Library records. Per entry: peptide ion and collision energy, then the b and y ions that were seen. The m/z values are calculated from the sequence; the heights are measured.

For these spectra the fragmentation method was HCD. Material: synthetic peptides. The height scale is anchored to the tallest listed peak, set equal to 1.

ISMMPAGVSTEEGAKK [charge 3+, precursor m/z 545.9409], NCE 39
```
147.113/1.00 "y1"
201.123/0.59 "b2"
275.208/0.23 "y2"
332.164/0.17 "b3"
346.245/0.06 "y3"
403.266/0.26 "y4"
425.219/0.06 "y8++"
463.204/0.06 "b4"
503.264/0.09 "y10++"
532.309/0.24 "y5"
538.783/0.09 "y11++"
587.309/0.58 "y12++"
652.829/0.10 "y13++"
661.352/0.18 "y6"
762.399/0.25 "y7"
849.431/0.85 "y8"
948.500/0.11 "y9"
1005.521/0.62 "y10"
1076.558/0.50 "y11"
1173.611/0.56 "y12"
```

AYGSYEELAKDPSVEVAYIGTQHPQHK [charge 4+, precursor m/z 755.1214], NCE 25
```
147.113/0.03 "y1"
235.108/0.20 "b2"
284.172/0.01 "y2"
292.129/0.05 "b3"
379.161/0.02 "b4"
466.738/0.02 "y8++"
509.283/0.08 "y4"
523.281/0.02 "y9++"
597.644/0.04 "y16+++"
604.812/0.06 "y10++"
640.331/0.08 "y11++"
646.342/0.04 "y5"
678.685/0.02 "y18+++"
689.865/0.04 "y12++"
702.364/0.04 "y19+++"
754.386/0.08 "y13++"
783.073/0.02 "y21+++"
803.920/0.03 "y14++"
826.087/0.04 "y22+++"
847.436/0.03 "y15++"
869.912/0.02 "b16++"
875.448/0.03 "y7"
880.442/0.09 "y23+++"
895.963/0.09 "y16++"
909.452/0.10 "y24+++"
928.459/1.00 "y25+++"
932.470/0.10 "y8"
953.476/0.04 "y17++"
982.814/0.08 "y26+++"
1017.524/0.04 "y18++"
1045.554/0.04 "y9"
1053.042/0.02 "y19++"
1109.584/0.02 "y20++"
1208.617/0.04 "y10"
1279.654/0.02 "y11"
```

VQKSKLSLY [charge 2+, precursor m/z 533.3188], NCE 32
```
182.081/0.42 "y1"
228.134/0.46 "b2"
295.165/0.15 "y2"
356.229/0.02 "b3"
382.197/0.02 "y3"
386.240/0.02 "b7++"
419.755/0.07 "y7++"
442.782/0.12 "b8++"
483.785/0.13 "y8++"
495.281/0.03 "y4"
571.356/0.03 "b5"
684.440/0.06 "b6"
710.408/0.37 "y6"
771.472/0.07 "b7"
838.503/1.00 "y7"
884.556/0.06 "b8"
966.562/0.05 "y8"
```

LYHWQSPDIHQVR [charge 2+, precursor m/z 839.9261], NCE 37
```
175.119/0.26 "y1"
402.246/0.09 "y3"
414.214/1.00 "b3"
539.305/0.19 "y4"
600.293/0.09 "b4"
652.389/0.86 "y5"
701.852/0.06 "y11++"
767.416/0.07 "y6"
815.383/0.06 "b6"
864.469/0.50 "y7"
951.501/0.61 "y8"
1079.559/0.62 "y9"
1265.639/0.88 "y10"
```

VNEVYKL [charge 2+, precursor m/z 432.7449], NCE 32
```
132.102/0.17 "y1"
214.119/0.57 "b2"
260.197/1.00 "y2"
261.668/0.02 "y4++"
343.161/0.97 "b3"
423.260/0.91 "y3"
442.230/0.05 "b4"
522.329/0.29 "y4"
651.371/0.40 "y5"
765.414/0.63 "y6"
```

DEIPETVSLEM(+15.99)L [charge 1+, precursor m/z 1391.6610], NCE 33
```
245.077/0.62 "b2"
279.137/1.00 "y2"
358.161/0.40 "b3"
408.180/0.49 "y3"
455.214/0.07 "b4"
521.264/0.18 "y4"
584.256/0.07 "b5"
608.296/0.40 "y5"
685.304/0.23 "b6"
707.364/0.15 "y6"
784.372/0.31 "b7"
808.412/0.09 "y7"
871.404/0.26 "b8"
984.488/0.06 "b9"
1034.507/0.51 "y9"
1113.531/0.04 "b10"
1147.592/0.05 "y10"
```